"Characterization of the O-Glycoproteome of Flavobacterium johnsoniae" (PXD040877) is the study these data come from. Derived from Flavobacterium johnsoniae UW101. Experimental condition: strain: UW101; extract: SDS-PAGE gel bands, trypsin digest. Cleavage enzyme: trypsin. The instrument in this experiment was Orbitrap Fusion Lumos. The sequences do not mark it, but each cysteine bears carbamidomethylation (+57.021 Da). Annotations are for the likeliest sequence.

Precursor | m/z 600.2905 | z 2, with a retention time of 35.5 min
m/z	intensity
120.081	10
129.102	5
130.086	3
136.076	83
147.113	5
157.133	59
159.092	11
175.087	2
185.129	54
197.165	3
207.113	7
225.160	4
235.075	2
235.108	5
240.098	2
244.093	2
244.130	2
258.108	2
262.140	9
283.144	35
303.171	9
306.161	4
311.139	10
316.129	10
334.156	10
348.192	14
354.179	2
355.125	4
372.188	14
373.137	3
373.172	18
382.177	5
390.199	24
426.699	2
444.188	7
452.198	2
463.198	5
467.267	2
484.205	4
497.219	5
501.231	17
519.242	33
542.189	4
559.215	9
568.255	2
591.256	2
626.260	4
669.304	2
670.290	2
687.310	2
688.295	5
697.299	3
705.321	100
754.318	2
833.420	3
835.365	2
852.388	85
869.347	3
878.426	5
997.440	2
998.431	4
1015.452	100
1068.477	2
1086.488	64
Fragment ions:
- 705.321: y5
- 1015.452: y7
- 852.388: y6
- 136.076: Imm-Y
- 1086.488: y8
- 157.133: a2
- 185.129: b2
- 283.144: int YF-CO
- 519.242: y4
- 390.199: y3
- 373.172: y3-NH3
- 501.231: y4-H2O
- 372.188: y3-H2O
- 348.192: b3
- 159.092: Imm-W
- 311.139: int YF
- 316.129: int WE
- 334.156: int FW
- 120.081: Imm-F
- 262.140: y2
- 559.215: int WEQD
- 444.188: int WEQ
- 207.113: int AY-CO
- 497.219: int YFW
- 382.177: int AYF
- 688.295: y5-NH3
- 235.108: int AY
- 463.198: int FWE
- 129.102: y1-H2O
- 147.113: y1
- 626.260: int YFWE
- 355.125: int EQD-H2O
- 306.161: int FW-CO
- 998.431: y7-NH3
- 130.086: y1-NH3
- 373.137: int EQD
- 244.093: int QD
- 568.255: int AYFW
- 835.365: y6-NH3
- 997.440: y7-H2O
- 426.699: y6++
- 244.130: y2-H2O
- 1068.477: y8-H2O
- 591.256: int FWEQ
- 240.098: int EQ-H2O
- 258.108: int EQ
- 687.310: y5-H2O
Peptide: IAYFWEQDK
How sure: almost certain, 99%
Mods: none | Error: +0.5 ppm | Backbone bonds with an ion: 8 of 8 | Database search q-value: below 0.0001 | Protein: Secretion system C-terminal sorting domain-containing protein (Fjoh_3296, A5FEQ3) | Residues: 247-255 | Observed mass: 1198.566 Da | Order not shown by the fragments: none